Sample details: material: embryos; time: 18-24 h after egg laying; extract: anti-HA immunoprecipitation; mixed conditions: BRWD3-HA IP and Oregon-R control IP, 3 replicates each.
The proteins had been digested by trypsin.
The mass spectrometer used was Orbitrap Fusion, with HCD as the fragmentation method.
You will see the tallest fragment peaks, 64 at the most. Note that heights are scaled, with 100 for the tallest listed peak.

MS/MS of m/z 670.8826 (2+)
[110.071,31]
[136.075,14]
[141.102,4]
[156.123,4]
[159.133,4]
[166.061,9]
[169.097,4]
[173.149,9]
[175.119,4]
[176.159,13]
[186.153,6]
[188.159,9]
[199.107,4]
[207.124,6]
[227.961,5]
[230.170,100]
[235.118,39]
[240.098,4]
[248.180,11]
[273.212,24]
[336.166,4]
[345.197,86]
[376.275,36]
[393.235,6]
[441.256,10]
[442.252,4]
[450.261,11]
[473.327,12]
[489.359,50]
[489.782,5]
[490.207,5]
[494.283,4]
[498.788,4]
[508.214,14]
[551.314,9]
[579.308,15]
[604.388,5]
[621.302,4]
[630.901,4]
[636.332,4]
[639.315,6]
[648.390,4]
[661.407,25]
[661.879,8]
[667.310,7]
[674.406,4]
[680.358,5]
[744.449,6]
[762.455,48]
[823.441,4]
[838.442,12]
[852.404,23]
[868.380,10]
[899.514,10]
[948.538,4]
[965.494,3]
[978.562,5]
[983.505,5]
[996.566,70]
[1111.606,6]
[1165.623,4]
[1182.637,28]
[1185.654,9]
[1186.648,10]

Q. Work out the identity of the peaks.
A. whole tag (230.170), b1 (345.197), y7 (996.566), y2 (489.359), y5 (762.455), int PH (235.118), y1 (376.275), immonium H (110.071), y4 (661.407), b6 (852.404), b3 (579.308), int PHTGD (508.214), y6++ (450.261), y6 (899.514), y6-H2O++ (441.256), a3 (551.314), precursor-H2O++ (661.879), int PH-CO (207.124), y5-H2O (744.449), y7-H2O (978.562), b4 (680.358), y3 (604.388), y7-H2O++ (489.782), y7++ (498.788), int PHTGDI (621.302), b2 (442.252), int PHT (336.166), b7 (965.494)

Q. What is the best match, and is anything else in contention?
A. [+229.1629]-DPHTGDIK[+229.1629] (firm)

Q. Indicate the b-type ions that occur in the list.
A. b1, b2, b3, b4, b6 and b7.